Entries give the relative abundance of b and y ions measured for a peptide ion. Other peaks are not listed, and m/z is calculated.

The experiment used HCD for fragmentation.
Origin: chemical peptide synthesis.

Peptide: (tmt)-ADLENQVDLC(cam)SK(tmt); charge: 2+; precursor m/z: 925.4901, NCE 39
(301.207,19) = b1
(376.276,22) = y1
(416.234,100) = b2
(463.308,24) = y2
(529.318,20) = b3
(623.338,22) = y3
(658.361,26) = b4
(736.422,30) = y4
(772.404,17) = b5
(851.449,16) = y5
(900.462,18) = b6
(950.518,8) = y6
(999.531,6) = b7
(1078.576,2) = y7
(1114.558,16) = b8
(1192.619,3) = y8
(1227.642,2) = b9
(1321.662,1) = y9
(1434.746,2) = y10

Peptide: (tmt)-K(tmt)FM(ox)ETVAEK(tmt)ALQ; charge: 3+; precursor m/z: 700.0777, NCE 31
(147.076,72) = y1
(260.160,24) = y2
(294.218,28) = b1++
(367.752,17) = b2++
(441.270,24) = b3++
(444.771,10) = y6++
(505.791,52) = b4++
(556.315,72) = b5++
(605.849,100) = b6++
(641.367,55) = b7++
(688.456,55) = y4
(705.889,45) = b8++
(817.498,41) = y5
(884.518,17) = b9++
(888.535,100) = y6
(920.036,17) = b10++
(976.578,10) = b11++
(987.604,34) = y7
(1088.651,28) = y8

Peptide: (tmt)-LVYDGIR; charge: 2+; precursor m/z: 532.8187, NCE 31
(175.119,24) = y1
(343.254,13) = b1
(345.224,100) = y3
(442.323,12) = b2
(460.251,1) = y4
(605.386,6) = b3
(623.315,4) = y5
(720.413,80) = b4
(722.383,11) = y6
(777.434,26) = b5
(890.518,12) = b6

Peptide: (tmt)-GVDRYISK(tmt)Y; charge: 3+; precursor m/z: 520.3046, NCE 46
(182.081,6) = y1
(287.192,26) = b1
(329.198,23) = b4++
(386.260,45) = b2
(501.287,100) = b3
(529.813,7) = y6++
(539.339,26) = y2
(626.371,68) = y3
(739.455,31) = y4
(902.518,18) = y5
(1020.568,9) = b7

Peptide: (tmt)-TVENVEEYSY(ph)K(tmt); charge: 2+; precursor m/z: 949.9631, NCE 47
(331.218,100) = b1
(376.276,26) = y1
(430.286,31) = b2
(559.329,35) = b3
(619.305,4) = y2
(673.372,31) = b4
(706.337,6) = y3
(772.440,7) = b5
(869.401,2) = y4
(901.483,7) = b6
(1030.525,3) = b7

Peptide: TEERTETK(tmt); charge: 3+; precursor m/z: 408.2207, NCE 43
(231.098,48) = b2
(239.165,4) = y2++
(376.276,100) = y1
(432.261,11) = y5++
(477.323,83) = y2
(496.782,12) = y6++
(516.241,18) = b4
(561.304,6) = y7++
(606.366,23) = y3
(617.289,21) = b5
(707.414,28) = y4
(746.332,6) = b6

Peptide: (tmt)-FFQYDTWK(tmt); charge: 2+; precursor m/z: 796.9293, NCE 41
(376.276,66) = y1
(377.239,100) = b1
(524.307,53) = b2
(562.355,38) = y2
(652.366,52) = b3
(663.403,48) = y3
(778.430,16) = y4
(815.429,10) = b4
(930.456,51) = b5
(941.493,12) = y5
(1031.504,8) = b6
(1069.552,4) = y6
(1216.620,5) = y7
(1217.583,3) = b7

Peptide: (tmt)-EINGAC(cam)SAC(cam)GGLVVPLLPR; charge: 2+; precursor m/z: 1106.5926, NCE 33
(175.119,12) = y1
(272.172,38) = y2
(359.213,69) = b1
(385.256,12) = y3
(472.297,38) = b2
(586.340,31) = b3
(595.393,100) = y5
(643.361,19) = b4
(694.461,19) = y6
(714.398,25) = b5
(793.529,6) = y7
(874.429,12) = b6
(961.461,12) = b7
(1020.656,12) = y10
(1032.498,12) = b8
(1180.687,12) = y11
(1306.572,6) = b11
(1419.656,6) = b12
(1498.787,6) = y14
(1518.724,12) = b13
(1617.793,12) = b14
(1740.888,6) = y17

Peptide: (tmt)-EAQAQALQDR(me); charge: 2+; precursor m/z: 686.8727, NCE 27
(189.135,100) = y1
(359.213,42) = b1
(430.250,27) = b2
(558.308,25) = b3
(616.341,14) = y5
(629.346,16) = b4
(744.400,9) = y6
(757.404,26) = b5
(815.437,21) = y7
(828.441,22) = b6
(941.525,18) = b7
(943.496,18) = y8
(1014.533,24) = y9
(1069.584,10) = b8
(1184.611,51) = b9

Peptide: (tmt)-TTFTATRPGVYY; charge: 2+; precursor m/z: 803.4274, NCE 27
(331.218,43) = b1
(345.145,28) = y2
(432.266,26) = b2
(504.787,67) = b7++
(579.334,20) = b3
(598.287,46) = y5
(631.359,27) = b10++
(680.382,20) = b4
(712.890,76) = b11++
(751.419,35) = b5
(852.466,21) = b6
(855.436,13) = y7
(926.473,23) = y8
(1008.568,28) = b7
(1027.521,44) = y9
(1174.589,56) = y10
(1275.637,100) = y11

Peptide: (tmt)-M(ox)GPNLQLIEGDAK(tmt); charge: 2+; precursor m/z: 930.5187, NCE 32
(376.276,22) = y1
(377.206,17) = b1
(434.227,6) = b2
(447.313,100) = y2
(562.340,6) = y3
(619.361,32) = y4
(645.323,5) = b4
(713.909,1) = y11++
(742.420,2) = y12++
(748.404,31) = y5
(758.407,8) = b5
(861.488,24) = y6
(886.465,10) = b6
(974.572,23) = y7
(999.549,7) = b7
(1102.631,14) = y8
(1112.634,6) = b8
(1215.715,6) = y9
(1241.676,5) = b9
(1329.758,2) = y10
(1413.724,10) = b11
(1426.810,7) = y11
(1483.832,16) = y12

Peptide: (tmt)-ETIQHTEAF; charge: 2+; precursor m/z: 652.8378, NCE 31
(166.086,4) = y1
(237.123,6) = y2
(359.213,4) = b1
(366.166,1) = y3
(419.735,35) = b5++
(460.260,8) = b2
(467.214,2) = y4
(470.258,46) = b6++
(534.780,62) = b7++
(570.298,49) = b8++
(573.345,23) = b3
(604.273,6) = y5
(701.403,100) = b4
(838.462,20) = b5
(939.510,3) = b6

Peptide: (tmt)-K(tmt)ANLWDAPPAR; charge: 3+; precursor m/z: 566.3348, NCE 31
(175.119,13) = y1
(294.218,3) = b1++
(329.736,1) = b2++
(386.758,11) = b3++
(440.262,8) = y4
(443.300,16) = b4++
(511.299,49) = y5
(536.339,8) = b5++
(593.853,100) = b6++
(626.326,10) = y6
(629.371,34) = b7++
(677.898,8) = b8++
(761.943,6) = b10++
(812.405,9) = y7
(925.489,3) = y8
(1186.698,2) = b6
(1257.736,1) = b7